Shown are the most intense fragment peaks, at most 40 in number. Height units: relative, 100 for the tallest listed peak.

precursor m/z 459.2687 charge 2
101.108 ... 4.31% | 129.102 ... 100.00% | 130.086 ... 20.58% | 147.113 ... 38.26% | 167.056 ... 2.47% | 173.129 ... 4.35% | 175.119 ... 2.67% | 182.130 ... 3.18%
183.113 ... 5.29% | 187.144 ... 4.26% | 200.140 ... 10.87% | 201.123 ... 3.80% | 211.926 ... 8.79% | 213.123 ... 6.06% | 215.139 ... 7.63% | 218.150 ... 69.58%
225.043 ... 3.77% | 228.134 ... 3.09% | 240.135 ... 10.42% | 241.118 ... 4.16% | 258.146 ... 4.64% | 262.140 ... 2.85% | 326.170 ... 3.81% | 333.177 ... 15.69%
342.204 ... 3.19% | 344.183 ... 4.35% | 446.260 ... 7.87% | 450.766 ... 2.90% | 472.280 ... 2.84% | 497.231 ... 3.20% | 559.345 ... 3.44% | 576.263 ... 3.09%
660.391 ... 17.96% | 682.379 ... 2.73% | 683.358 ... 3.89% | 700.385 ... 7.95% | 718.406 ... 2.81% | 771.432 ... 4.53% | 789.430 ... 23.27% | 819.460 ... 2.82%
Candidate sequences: {"KETLLDAK": "near certain"}
Modified residues: none
Elemental formula: C40H72N10O14
Mass error: -0.1 ppm
Share of listed intensity explained: 87%
Bonds covered: 7 of 7
Protein match: Surfactin synthase subunit 2 (srfAB, Q04747)
Species: Bacillus subtilis
Precursor neutral mass: 916.523 Da
Residues the ladder does not order: none
Assigned peaks:
101.108 a1
129.102 y1-H2O
130.086 y1-NH3
147.113 y1
187.144 TL-CO internal
200.140 y2-H2O
201.123 y2-NH3
215.139 TL internal
218.150 y2
240.135 b2-H2O
241.118 b2-NH3
258.146 b2
326.170 ETL-H2O internal
333.177 y3
342.204 LLD internal
344.183 ETL internal
446.260 y4
472.280 b4
559.345 y5
660.391 y6
682.379 b6-H2O
683.358 b6-NH3
700.385 b6
771.432 b7
789.430 y7

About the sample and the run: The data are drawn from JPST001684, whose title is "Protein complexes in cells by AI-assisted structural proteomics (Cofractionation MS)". Sampled organism(s): Bacillus subtilis subsp. subtilis str. 168. Proteolysis was carried out with trypsin. Instrument used: Q Exactive.